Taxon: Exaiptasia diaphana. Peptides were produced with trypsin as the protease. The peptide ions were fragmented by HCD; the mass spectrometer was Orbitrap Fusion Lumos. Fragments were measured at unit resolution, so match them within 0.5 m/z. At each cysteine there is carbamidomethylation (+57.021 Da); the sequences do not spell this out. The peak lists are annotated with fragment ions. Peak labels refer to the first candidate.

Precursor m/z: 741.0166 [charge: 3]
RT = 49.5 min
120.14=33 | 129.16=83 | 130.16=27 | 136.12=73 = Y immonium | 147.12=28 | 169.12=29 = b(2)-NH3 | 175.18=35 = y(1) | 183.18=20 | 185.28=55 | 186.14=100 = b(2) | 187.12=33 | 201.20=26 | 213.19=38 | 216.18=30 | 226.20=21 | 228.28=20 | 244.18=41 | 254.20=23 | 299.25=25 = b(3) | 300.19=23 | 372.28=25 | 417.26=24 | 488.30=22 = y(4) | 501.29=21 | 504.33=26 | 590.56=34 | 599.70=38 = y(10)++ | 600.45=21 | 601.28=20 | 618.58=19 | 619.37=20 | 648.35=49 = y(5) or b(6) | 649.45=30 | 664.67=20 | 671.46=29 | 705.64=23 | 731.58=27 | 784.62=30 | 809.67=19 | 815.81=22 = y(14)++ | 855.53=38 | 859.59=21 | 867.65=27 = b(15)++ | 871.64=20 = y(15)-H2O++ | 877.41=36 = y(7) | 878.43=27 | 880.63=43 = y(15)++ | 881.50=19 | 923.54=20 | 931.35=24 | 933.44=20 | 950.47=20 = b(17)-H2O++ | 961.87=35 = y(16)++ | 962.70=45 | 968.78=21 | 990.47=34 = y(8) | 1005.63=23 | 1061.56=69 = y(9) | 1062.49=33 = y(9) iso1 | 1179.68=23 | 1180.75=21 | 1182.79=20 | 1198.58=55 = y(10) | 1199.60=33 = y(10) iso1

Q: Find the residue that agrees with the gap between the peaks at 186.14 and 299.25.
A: The match is leucine or isoleucine (L/I): gap 113.11, residue mass 113.08.

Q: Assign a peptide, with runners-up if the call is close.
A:
#1 ANIYEGLYVHAINDCPSER - very strong

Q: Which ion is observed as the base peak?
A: The peak at m/z 186.14 is the ion b(2), which here means the first 2 residues (AN), charge 1+.

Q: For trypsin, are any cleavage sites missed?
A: No site was missed.

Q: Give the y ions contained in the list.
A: y1, y4, y7, y8, y9, y10, y14, y15 and y16.